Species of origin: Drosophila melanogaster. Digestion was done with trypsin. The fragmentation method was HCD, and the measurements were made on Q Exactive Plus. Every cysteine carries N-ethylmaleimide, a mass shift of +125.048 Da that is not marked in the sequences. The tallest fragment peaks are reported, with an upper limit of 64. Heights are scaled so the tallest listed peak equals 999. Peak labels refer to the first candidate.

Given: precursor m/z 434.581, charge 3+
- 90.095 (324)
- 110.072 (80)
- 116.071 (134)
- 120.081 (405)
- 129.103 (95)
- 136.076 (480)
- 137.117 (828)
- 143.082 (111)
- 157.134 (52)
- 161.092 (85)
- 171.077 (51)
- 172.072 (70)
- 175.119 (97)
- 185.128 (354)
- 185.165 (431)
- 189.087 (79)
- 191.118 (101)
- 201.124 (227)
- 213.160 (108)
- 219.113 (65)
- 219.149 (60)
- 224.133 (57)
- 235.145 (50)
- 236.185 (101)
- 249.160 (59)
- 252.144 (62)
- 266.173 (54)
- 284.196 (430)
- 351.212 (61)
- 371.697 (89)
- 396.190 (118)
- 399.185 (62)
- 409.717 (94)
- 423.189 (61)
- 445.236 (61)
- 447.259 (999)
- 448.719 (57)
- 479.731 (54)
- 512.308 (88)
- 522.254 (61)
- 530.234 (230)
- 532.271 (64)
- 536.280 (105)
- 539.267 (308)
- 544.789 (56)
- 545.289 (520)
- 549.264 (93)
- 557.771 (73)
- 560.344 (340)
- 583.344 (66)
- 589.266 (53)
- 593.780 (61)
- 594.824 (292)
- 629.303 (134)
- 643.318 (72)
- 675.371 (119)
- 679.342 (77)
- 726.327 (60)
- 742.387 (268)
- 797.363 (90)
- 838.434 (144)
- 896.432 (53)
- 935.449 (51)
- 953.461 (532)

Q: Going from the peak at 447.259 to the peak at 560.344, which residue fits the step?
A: Difference 113.085, in line with leucine or isoleucine (L/I) (residue mass 113.084).

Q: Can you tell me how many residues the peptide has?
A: Number of residues: 10.

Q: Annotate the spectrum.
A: 185.128 is y1 | 284.196 is y2 | 447.259 is y3 | 224.133 is y3²⁺ | 560.344 is y4 | 675.371 is y5 | 838.434 is y6 | 953.461 is y7 | 545.289 is y8²⁺ | 594.824 is y9²⁺ | 213.160 is b2 | 742.387 is b6 | 371.697 is b6²⁺ | 935.449 is y7-H2O | 536.280 is y8-H2O²⁺ | 185.165 is a2 | 236.185 is int(VK[Label:13C(6)15N(2)]) | 252.144 is int(K[Label:13C(6)15N(2)]D) | 351.212 is int(VK[Label:13C(6)15N(2)]D) | 530.234 is int(K[Label:13C(6)15N(2)]DYD) | 136.076 is immonium Y

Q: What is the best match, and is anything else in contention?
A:
#1 IVK[Label:13C(6)15N(2)]DYDLYVR[Label:13C(6)15N(4)] - 99%

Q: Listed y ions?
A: y1, y2, y3, y4, y5, y6, y7, y8 and y9.

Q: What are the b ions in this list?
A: b2 and b6.

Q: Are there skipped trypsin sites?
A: No.

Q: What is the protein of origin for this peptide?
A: choline-phosphate cytidylyltransferase (Pcyt1, Q7K4C7), residues 338 to 347.